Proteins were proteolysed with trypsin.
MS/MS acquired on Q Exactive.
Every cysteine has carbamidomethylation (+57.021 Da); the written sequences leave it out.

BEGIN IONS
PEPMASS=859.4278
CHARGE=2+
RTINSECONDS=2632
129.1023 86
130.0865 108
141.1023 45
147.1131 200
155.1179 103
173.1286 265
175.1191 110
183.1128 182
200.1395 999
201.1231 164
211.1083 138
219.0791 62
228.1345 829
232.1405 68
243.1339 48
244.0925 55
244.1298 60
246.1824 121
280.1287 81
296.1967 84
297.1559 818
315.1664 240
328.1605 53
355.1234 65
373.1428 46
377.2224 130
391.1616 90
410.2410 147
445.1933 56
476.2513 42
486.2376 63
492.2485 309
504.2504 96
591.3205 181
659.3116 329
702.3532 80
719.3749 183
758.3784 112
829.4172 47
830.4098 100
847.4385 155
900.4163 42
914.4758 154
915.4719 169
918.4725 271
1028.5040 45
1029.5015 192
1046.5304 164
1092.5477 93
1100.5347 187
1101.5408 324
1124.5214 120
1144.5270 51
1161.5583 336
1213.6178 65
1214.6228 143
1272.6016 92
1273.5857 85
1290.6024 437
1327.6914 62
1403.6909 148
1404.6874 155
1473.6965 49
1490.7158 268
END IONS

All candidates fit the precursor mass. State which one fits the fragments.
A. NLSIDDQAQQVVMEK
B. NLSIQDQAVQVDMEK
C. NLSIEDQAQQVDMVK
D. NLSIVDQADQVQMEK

C fits best. A count of matched b and y ions gives 7 for A, 7 for B, 16 for C and 7 for D.

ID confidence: almost certain
Annotated peaks:
y1-H2O 129.1023
y1-NH3 130.0865
y1 147.1131
int LS-CO 173.1286
int LS-H2O 183.1128
a2 200.1395
int LS 201.1231
b2-NH3 211.1083
b2 228.1345
int IE 243.1339
int DQ 244.0925
y2 246.1824
b3-H2O 297.1559
b3 315.1664
int QAQ 328.1605
y3 377.2224
b4-H2O 410.2410
int SIED 445.1933
y4 492.2485
y5 591.3205
y12²⁺ 702.3532
y6 719.3749
y7-H2O 829.4172
y7-NH3 830.4098
y7 847.4385
y8 918.4725
y9-NH3 1029.5015
y9 1046.5304
y10-NH3 1144.5270
y10 1161.5583
y11-H2O 1272.6016
y11-NH3 1273.5857
y11 1290.6024
y12 1403.6909
y12 isotope 1404.6874
y13-NH3 1473.6965
y13 1490.7158
Likely also present: TAAM(ox)LIADGVVPSNEGR (2+, m/z 858.93): y1 175.1191, y2 232.1405, b3 244.1298, b5 504.2504, y6 659.3116, y7 758.3784, y9 914.4758, y11 1100.5347, y12 1213.6178